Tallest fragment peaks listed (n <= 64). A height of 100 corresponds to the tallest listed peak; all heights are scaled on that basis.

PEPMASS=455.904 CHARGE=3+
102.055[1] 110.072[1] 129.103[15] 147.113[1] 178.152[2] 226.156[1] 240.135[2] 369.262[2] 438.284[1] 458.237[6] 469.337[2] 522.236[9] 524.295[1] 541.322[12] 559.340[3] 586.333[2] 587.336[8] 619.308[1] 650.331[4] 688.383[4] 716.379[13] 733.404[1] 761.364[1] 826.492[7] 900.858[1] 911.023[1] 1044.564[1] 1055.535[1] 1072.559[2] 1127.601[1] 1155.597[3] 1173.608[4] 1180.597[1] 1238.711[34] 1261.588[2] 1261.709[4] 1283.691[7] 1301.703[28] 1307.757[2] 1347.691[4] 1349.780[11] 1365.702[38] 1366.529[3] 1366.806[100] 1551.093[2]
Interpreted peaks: 147.113 -> y1; 522.236 -> y5; 650.331 -> y6; 369.262 -> b3; 587.336 -> b5; 716.379 -> b6; 1072.559 -> b10; 129.103 -> y1-18; 458.237 -> y5-64; 586.333 -> y6-64; 761.364 -> y7-18; 438.284 -> b4-18; 1055.535 -> b10-17; 1155.597 -> b11-64; 559.340 -> a5; 688.383 -> a6; 1044.564 -> a10; 1365.702 -> precursor; 102.055 -> imm E
Peptide matches:
1. RVISMEKGGNM[Oxidation]K (very likely, 90%)
Mods: oxidation on M11
Monoisotopic mass: 1364.6904 Da
Explained intensity: 33%
Bond coverage: 6 of 11
Order not fixed by the main ion series: R1-I3, S4-M5, G8-N10

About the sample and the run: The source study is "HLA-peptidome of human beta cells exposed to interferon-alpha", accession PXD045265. The sample analysed here came from Homo sapiens. The sample: strain: ECN90 beta-cell line; material: pancreatic beta cells; treatment: interferon-alpha; fraction: even HPLC fractions pool. Note that the peptides were measured with no protease digestion. Run on Q Exactive HF.